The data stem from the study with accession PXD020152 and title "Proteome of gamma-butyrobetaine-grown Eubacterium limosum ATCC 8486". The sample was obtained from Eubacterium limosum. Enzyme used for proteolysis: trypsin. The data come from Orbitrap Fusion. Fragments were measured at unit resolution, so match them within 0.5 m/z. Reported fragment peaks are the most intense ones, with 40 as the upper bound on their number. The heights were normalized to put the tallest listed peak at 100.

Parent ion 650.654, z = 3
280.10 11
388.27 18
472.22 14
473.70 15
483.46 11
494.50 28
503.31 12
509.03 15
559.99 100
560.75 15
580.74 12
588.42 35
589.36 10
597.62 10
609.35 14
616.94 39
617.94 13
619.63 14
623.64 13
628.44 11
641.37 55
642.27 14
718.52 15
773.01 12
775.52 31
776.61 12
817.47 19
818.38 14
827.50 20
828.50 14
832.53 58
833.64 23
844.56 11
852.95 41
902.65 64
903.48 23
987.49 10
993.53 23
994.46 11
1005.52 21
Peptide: AM[Oxidation]AESDAVTIIGGGDSAAAVK
Match probability: 90%
Modifications: oxidation on M2
Formula: C80H136N22O32S
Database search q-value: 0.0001
From protein: Phosphoglycerate kinase (pgk, A0ABT5URA6)
Location: 339-359
Taxon: Eubacterium limosum
Neutral mass: 1948.940 Da
Residues whose order the peaks leave open: A1-V8, T9-I10, G14-A18
Annotated peaks: y4 or y9 2+ 388.27, b10-H2O 2+ 494.50, b10 2+ 503.31, b11 2+ 559.99, y13 2+ 580.74, b12 2+ 588.42, b13 2+ 616.94, y8 718.52, b17-H2O 2+ 773.01, y9 775.52, y9 13C 776.61, b18 2+ 817.47, y10 832.53, y10 13C 833.64, b19 2+ 852.95, b20 2+ 902.65, b10-H2O 987.49, b10 1005.52